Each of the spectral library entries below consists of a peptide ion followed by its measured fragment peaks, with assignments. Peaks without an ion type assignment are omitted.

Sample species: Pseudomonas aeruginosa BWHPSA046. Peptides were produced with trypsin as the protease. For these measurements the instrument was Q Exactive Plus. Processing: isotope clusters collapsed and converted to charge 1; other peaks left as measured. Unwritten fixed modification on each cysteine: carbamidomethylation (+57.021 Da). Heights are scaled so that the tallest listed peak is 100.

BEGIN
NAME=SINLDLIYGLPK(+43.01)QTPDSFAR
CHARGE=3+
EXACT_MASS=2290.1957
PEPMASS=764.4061
ProductMz  int        Annotation
================================
173.1286   33         a(2)
175.1193   10         y(1)
200.1400   9          internal-IN-CO
201.1233   15         b(2)
228.1344   12         internal-IN
229.1188   3          internal-LD
246.1574   3          y(2)
269.1620   8          internal-PK(+43.01)
315.1673   17         b(3)
334.1762   7          internal-IYG
342.2034   4          internal-LDL
343.1618   10         internal-NLD
346.6725   3          y(6)^2
428.2546   5          b(4)
456.2473   9          internal-INLD
480.2587   14         y(4)
525.2672   6          b(5)-H2O
543.2773   6          b(5)
546.7751   3          y(9)^2
586.2938   5          y(10)-H2O^2
638.3550   5          b(6)-H2O
656.3637   4          b(6)
692.3363   41         y(6)
793.3849   29         y(7)
904.4267   4          y(8)-NH3
921.4443   29         y(8)
989.5372   5          b(9)
1075.5269  3          y(9)-NH3
1084.6118  6          b(10)-H2O
1172.5714  40         y(10)-NH3
1189.5968  100        y(10)
1359.7035  4          y(12)
END
Certainty: fairly high, 90%